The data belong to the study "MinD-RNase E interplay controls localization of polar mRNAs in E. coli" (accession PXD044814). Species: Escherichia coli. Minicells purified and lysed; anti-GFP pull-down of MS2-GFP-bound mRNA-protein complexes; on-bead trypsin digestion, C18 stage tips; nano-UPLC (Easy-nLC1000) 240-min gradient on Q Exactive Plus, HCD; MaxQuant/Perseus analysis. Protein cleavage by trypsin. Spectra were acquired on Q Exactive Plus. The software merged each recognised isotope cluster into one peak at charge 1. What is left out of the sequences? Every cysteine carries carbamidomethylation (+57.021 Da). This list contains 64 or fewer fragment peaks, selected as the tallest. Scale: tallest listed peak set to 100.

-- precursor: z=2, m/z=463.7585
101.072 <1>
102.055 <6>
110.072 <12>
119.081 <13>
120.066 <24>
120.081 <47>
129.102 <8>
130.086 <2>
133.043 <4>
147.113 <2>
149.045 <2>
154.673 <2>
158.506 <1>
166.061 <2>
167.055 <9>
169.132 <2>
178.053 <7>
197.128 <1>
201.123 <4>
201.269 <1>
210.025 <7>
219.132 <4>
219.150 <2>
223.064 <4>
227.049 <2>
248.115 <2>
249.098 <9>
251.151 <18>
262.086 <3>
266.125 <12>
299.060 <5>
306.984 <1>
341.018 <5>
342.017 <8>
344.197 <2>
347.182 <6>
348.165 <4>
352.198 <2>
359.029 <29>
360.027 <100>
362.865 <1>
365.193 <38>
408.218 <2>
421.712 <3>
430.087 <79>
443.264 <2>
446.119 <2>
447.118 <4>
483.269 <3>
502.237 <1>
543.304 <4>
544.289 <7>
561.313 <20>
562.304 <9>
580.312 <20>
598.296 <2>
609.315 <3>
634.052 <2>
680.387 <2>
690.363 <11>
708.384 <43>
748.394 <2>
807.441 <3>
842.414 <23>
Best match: QHVPVFVT (0.98)
Mods: none
Calculated monoisotopic mass: 925.5022 Da
Cleavages seen: 5 of 7
Protein match: Small ribosomal subunit protein uS19 (rpsS, P0A7U5)
Species: Escherichia coli
Precursor neutral mass: 925.502 Da
Termini: one end was not made by the enzyme
Order not fixed by the main ion series: Q1-H2, P4-V5
Assigned peaks:
120.07: y1
219.13: y2
266.13: b2
365.19: b3
561.31: b5
708.38: b6
807.44: b7
102.06: y1-H2O
201.12: y2-H2O
248.12: b2-H2O
249.10: b2-NH3
347.18: b3-H2O
348.17: b3-NH3
543.30: b5-H2O
544.29: b5-NH3
690.36: b6-H2O
101.07: a1
680.39: a6
344.20: internal-PVF
443.26: internal-VPVF
110.07: imm H
120.08: imm F